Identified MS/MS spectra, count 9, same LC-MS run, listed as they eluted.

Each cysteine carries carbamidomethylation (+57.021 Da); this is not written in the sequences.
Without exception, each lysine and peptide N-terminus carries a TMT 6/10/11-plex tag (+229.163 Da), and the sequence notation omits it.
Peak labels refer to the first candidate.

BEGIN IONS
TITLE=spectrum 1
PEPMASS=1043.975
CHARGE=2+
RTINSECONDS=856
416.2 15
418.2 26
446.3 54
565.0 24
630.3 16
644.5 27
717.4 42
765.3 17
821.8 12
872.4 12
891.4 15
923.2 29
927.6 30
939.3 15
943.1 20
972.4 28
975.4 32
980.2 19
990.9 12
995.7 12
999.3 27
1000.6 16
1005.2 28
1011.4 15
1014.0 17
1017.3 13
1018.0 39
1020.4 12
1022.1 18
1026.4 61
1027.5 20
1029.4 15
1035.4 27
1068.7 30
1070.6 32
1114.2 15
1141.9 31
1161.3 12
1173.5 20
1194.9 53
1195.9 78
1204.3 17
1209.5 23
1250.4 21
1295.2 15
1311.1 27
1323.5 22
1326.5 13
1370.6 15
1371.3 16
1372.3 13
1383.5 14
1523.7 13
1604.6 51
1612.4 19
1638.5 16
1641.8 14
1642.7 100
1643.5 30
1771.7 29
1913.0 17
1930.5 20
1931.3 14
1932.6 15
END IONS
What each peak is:
- 765.3: y(7)
- 939.3: y(9) +SS
- 1026.4: y(10) +S
- 1370.6: y(13) +PCS
- 1641.8: y(16) +PSS
- 446.3: b(2) +SE
- 630.3: b(4) +PS
- 717.4: b(5) +S
- 1913.0: b(17)
- 418.2: a(2)
- 1027.5: y(10) 13C
Possible identities:
* SEPSSPCSSSSLSSESSR: strong, 90%
Molecular formula: C78[13C]4H136N23[15N]O37S
Species: Homo sapiens

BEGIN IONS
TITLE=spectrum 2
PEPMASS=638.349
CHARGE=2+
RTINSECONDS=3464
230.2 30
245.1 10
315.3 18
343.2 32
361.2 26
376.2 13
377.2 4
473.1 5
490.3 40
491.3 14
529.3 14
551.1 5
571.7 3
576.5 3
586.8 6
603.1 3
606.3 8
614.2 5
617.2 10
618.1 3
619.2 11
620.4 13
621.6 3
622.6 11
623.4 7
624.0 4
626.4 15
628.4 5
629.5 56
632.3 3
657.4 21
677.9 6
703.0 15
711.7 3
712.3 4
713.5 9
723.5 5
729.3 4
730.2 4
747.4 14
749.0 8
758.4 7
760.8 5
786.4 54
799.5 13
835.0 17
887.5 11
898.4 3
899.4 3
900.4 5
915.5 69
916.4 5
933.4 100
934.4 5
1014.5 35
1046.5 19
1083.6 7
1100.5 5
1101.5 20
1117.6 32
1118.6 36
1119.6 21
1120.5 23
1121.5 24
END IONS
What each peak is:
- 361.2: y(3) +VSR
- 490.3: y(4) +E
- 619.2: y(5) +E
- 747.4: y(6) +Q
- 933.4: y(7) +W
- 343.2: b(1) +I
- 529.3: b(2) +W
- 657.4: b(3) +Q
- 786.4: b(4) +E
- 915.5: b(5) +E
- 1014.5: b(6) +V
- 1101.5: b(7) +S
- 245.1: y(2)-17
- 729.3: y(6)-18
- 898.4: b(5)-17
- 1083.6: b(7)-18
- 315.3: a(1)
- 758.4: a(4)
- 887.5: a(5)
- 629.5: precursor-18^2
- 491.3: y(4) 13C
- 934.4: y(7) 13C
Possible identities:
* IWQEEVSR: very strong, 99%
Molecular formula: C54[13C]4H91N14[15N]O17
Species: Homo sapiens

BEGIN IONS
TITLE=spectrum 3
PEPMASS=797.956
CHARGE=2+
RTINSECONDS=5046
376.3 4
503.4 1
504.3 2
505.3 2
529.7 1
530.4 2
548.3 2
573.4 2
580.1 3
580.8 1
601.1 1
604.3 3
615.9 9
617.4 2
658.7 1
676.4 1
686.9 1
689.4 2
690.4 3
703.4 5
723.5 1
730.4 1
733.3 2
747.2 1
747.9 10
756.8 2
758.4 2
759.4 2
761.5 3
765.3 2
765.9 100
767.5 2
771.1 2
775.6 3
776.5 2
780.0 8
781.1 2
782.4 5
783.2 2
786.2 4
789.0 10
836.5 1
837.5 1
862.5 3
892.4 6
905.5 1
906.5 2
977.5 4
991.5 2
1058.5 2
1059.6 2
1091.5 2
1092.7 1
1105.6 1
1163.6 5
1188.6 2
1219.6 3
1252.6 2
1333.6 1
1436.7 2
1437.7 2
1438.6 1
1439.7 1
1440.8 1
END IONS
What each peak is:
- 376.3: y(1) +K
- 775.6: y(5)
- 1252.6: y(9)
- 1219.6: b(9)
- 758.4: y(5)-17
- 789.0: precursor-18^2
Possible identities:
* IM(+15.99)AQMSALQK: strong, 90%
Molecular formula: C63[13C]8H125N15[15N]2O19S2
Species: Homo sapiens

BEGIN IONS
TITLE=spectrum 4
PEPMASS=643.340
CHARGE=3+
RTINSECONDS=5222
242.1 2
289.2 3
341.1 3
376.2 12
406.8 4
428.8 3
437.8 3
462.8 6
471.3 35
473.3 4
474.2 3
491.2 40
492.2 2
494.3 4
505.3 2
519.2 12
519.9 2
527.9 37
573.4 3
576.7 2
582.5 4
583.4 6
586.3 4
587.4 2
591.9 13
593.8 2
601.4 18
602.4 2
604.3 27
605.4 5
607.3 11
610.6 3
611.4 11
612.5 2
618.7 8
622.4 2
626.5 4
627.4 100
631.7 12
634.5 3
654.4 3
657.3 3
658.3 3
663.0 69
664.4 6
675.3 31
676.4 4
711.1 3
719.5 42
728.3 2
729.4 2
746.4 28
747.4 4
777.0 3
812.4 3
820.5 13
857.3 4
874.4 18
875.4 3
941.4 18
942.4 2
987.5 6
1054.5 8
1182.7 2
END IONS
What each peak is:
- 289.2: y(2) +NR
- 376.2: y(3) +S
- 491.2: y(4) +D
- 604.3: y(5) +I
- 675.3: y(6) +A
- 746.4: y(7) +A
- 874.4: y(8) +Q
- 437.8: y(8)^2
- 987.5: y(9) +L
- 494.3: y(9)^2
- 664.4: y(12)^2 +PNE
- 601.4: b(4)
- 812.4: b(6) +PN
- 941.4: b(7) +E
- 471.3: b(7)^2
- 1054.5: b(8) +L
- 527.9: b(8)^2
- 1182.7: b(9) +Q
- 591.9: b(9)^2
- 627.4: b(10)^2 +A
- 663.0: b(11)^2 +A
- 719.5: b(12)^2 +I
- 777.0: b(13)^2 +D
- 820.5: b(14)^2 +S
- 586.3: y(5)-18
- 657.3: y(6)-18
- 728.3: y(7)-18
- 573.4: a(4)
- 618.7: b(10)-18^2 or b(10)-17^2
- 492.2: y(4) 13C
- 602.4: b(4) 13C
- 605.4: y(5) 13C
- 676.4: y(6) 13C
- 747.4: y(7) 13C
- 875.4: y(8) 13C
- 942.4: b(7) 13C
Possible identities:
* GLSNPNELQAAIDSNR: very strong, 99%
Molecular formula: C77[13C]4H135N24[15N]O29
Species: Homo sapiens

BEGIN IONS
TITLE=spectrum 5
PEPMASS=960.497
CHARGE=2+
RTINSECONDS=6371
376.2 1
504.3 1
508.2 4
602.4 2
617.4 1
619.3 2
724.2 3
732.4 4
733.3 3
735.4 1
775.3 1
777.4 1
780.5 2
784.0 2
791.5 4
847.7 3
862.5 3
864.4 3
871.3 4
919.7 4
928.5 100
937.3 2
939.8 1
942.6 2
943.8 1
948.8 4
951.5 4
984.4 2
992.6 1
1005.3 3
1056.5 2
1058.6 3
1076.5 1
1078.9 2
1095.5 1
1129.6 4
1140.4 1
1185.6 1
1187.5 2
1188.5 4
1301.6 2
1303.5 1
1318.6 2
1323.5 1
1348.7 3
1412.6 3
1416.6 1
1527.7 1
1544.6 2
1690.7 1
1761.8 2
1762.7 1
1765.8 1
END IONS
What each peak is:
- 504.3: y(2) +QK
- 617.4: y(3) +L
- 780.5: y(4) +Y
- 1412.6: y(9)
- 508.2: b(2) +YD
- 864.4: b(5) +NLE
- 951.5: precursor-18^2
Possible identities:
* YDNLEM(+15.99)EYLQK: strong, 90%
Molecular formula: C80[13C]8H136N16[15N]2O27S
Species: Homo sapiens

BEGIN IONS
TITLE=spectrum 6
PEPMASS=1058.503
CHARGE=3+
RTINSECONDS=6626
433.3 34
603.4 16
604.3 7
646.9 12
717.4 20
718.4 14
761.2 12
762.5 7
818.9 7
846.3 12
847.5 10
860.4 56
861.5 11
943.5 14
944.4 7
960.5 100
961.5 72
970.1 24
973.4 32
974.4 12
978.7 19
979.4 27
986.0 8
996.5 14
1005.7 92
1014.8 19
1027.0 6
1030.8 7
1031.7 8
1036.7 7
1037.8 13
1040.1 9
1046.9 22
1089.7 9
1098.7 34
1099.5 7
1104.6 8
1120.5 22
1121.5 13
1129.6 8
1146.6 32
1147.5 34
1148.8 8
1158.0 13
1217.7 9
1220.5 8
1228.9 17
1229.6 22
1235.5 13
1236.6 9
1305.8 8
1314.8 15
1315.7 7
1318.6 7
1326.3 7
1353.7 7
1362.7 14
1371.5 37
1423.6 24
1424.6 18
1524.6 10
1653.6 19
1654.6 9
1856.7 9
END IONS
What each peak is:
- 433.3: y(2) +GK
- 603.4: y(4) +GL
- 717.4: y(5) +N
- 960.5: y(7) +NE
- 1146.6: y(9) +SV
- 1217.7: y(10) +A
- 1318.6: y(11) +T
- 1158.0: y(20)^2
- 860.4: b(6)
- 973.4: b(7) +L
- 1120.5: b(8) +M(+15.99)
- 1235.5: b(9) +D
- 646.9: b(10)^2 +G
- 1423.6: b(11) +M
- 1524.6: b(12) +T
- 1653.6: b(13) +E
- 979.4: b(16)^2 +SDT
- 1014.8: b(17)^2 +A
- 1228.9: b(21)^2
- 1314.8: b(23)^2 +NG
- 1371.5: b(24)^2 +L
- 943.5: y(7)-17
- 1129.6: y(9)-17
- 1005.7: b(17)-18^2
- 1098.7: b(19)-18^2
- 761.2: y(13)^2 or b(5)
- 970.1: y(17)^2 or b(16)-18^2
- 1220.5: b(21)-18^2 or b(21)-17^2
- 604.3: y(4) 13C
- 861.5: b(6) 13C
- 944.4: y(7)-17 13C
- 961.5: y(7) 13C
- 974.4: b(7) 13C
- 1121.5: b(8) 13C
- 1236.6: b(9) 13C
- 1424.6: b(11) 13C
- 1654.6: b(13) 13C
Possible identities:
* TDEDAVLM(+15.99)DGMTESDTASVNENGLGK: strong, 95%
Molecular formula: C123[13C]8H215N31[15N]2O53S2
Species: Homo sapiens

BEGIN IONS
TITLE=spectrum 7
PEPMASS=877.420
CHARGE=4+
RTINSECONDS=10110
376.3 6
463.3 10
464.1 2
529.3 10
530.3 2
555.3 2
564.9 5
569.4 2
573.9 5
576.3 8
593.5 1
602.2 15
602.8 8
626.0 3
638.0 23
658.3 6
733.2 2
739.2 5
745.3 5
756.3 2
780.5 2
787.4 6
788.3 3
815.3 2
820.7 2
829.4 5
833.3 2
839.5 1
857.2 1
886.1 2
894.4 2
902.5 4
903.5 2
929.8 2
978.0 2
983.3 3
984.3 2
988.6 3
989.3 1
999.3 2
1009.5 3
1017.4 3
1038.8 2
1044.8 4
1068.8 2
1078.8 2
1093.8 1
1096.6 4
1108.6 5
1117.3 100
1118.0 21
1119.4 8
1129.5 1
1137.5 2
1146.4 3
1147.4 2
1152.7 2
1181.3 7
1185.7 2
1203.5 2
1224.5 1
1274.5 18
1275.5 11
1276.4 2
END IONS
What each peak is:
- 376.3: y(1) +K
- 463.3: y(2) +S
- 576.3: y(3) +L
- 1009.5: y(7)
- 626.0: y(9)^2 +LQ
- 988.6: y(16)^2
- 1117.3: y(18)^2 +PC
- 1181.3: y(20)^2 +GA
- 529.3: b(3) +DAI
- 658.3: b(4) +E
- 787.4: b(5) +E
- 902.5: b(6) +D
- 1017.4: b(7) +D
- 1146.4: b(8) +E
- 1203.5: b(9) +G
- 602.2: b(9)^2
- 1274.5: b(10) +A
- 638.0: b(10)^2
- 464.1: y(2) 13C
- 530.3: b(3) 13C
- 788.3: b(5) 13C
- 903.5: b(6) 13C
- 1147.4: b(8) 13C
- 1275.5: b(10) 13C
Possible identities:
* DAIEEDDEGAPCPAEDELALQDNGFLSK: very strong, 99%
Molecular formula: C143[13C]8H234N34[15N]2O57S

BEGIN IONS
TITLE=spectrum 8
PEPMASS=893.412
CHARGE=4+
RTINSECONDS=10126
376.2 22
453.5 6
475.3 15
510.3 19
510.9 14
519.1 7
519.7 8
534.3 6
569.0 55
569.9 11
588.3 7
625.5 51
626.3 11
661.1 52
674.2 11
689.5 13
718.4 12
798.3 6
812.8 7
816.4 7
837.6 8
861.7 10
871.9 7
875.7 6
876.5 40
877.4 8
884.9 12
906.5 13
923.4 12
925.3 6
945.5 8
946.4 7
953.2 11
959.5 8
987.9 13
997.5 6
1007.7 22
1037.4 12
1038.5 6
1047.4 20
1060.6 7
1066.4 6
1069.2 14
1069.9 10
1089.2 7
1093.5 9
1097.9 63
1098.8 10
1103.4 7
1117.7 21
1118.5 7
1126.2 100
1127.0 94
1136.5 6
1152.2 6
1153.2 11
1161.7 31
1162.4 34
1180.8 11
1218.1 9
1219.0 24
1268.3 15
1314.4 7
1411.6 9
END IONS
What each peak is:
- 376.2: y(4)
- 534.3: y(6) +TG
- 798.3: y(8) +TY
- 945.5: y(9) +F
- 923.4: y(17)^2
- 987.9: y(18)^2 +E
- 1069.2: y(19)^2 +Y
- 1097.9: y(20)^2 +G
- 1126.2: y(21)^2 +G
- 1161.7: y(22)^2 +A
- 1218.1: y(23)^2 +L
- 674.2: b(5)
- 837.6: b(6) +Y
- 1037.4: b(8) +SL
- 1136.5: b(9) +V
- 569.0: b(9)^2
- 625.5: b(10)^2 +L
- 661.1: b(11)^2 +A
- 689.5: b(12)^2 +G
- 1038.5: b(8) 13C
Possible identities:
* SNDGAYSLVLAGGYEDDVDHGNFFTYTGSGGR: strong, 90%
Molecular formula: C153[13C]4H225N40[15N]O55
Species: Homo sapiens

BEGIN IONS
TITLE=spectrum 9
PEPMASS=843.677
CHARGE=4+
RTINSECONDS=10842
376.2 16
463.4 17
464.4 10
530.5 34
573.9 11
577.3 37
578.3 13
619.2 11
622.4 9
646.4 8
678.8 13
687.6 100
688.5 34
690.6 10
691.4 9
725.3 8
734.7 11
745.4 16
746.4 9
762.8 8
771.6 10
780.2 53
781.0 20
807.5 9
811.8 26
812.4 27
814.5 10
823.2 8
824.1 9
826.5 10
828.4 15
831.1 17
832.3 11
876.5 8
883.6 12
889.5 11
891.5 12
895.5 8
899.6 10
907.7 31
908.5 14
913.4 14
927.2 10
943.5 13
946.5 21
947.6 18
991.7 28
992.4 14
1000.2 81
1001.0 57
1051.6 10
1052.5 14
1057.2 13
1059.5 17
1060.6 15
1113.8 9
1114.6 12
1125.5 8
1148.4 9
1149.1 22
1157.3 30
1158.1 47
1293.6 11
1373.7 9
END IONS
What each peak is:
- 376.2: y(1) +K
- 463.4: y(2) +S
- 577.3: y(3) +N
- 891.5: y(6) +NSL
- 1051.6: y(7) +C
- 907.7: y(14)^2
- 1000.2: y(16)^2 +NA
- 1113.8: y(18)^2 +NI
- 1157.3: y(19)^2 +S
- 646.4: b(4)
- 745.4: b(5) +V
- 946.5: b(7) +SN
- 1059.5: b(8) +I
- 530.5: b(8)^2
- 1373.7: b(11) +SNI
- 687.6: b(11)^2
- 780.2: b(13)^2 +NA
- 725.3: y(11)-18^2
- 814.5: b(14)-18^2 or b(6)-18
- 578.3: y(3) 13C
- 746.4: b(5) 13C
- 1060.6: b(8) 13C
Possible identities:
* TLSDVSNISNINASCVSESICNSLNSK: very strong, 99%
Molecular formula: C132[13C]8H237N37[15N]2O52S2
Species: Homo sapiens

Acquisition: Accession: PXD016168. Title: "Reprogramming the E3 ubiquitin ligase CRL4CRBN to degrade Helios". Sample origin: Homo sapiens. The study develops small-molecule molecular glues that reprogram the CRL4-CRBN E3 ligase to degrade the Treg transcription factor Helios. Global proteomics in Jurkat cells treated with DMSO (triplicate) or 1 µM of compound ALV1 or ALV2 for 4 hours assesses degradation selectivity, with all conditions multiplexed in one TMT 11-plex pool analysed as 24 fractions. Conditions of this sample: run type: fraction series; strain: Jurkat; material: cells; health: T-cell acute lymphoblastic leukemia cell line; time: 4 hours; tmt channels: vehicle (DMSO) x3, ALV1 1 µM, ALV2 1 µM; fraction: 2. The peptides come from proteins digested with trypsin. Measured on Orbitrap Fusion Lumos (CID). Low-resolution MS/MS; allow 0.5 m/z on fragment masses.